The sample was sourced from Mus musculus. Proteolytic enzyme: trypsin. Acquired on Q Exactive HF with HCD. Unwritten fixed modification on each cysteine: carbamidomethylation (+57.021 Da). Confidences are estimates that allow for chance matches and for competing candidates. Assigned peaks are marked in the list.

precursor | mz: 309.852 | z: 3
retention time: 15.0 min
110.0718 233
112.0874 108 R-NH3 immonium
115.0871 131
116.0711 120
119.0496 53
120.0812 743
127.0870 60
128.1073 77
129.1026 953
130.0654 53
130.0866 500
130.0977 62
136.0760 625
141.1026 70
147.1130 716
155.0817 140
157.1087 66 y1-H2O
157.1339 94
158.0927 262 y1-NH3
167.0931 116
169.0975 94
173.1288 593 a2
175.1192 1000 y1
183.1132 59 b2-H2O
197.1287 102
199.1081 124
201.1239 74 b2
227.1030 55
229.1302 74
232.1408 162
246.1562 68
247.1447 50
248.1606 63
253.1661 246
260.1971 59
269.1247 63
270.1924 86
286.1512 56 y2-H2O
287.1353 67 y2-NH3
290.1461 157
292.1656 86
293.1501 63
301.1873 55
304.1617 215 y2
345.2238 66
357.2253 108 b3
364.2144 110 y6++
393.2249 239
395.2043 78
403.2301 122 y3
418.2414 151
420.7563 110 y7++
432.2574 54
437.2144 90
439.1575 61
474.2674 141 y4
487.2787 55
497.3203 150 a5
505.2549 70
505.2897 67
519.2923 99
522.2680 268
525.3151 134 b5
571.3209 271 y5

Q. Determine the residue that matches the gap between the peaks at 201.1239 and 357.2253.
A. A gap of 156.1014 fits arginine (R), residue mass 156.1011.

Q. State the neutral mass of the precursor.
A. 926.534 Da; that is (m/z − 1.00728) times 3.

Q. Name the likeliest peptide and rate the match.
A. SLRPAVER
Reliability: 0.99
Lower-ranked matches: none in contention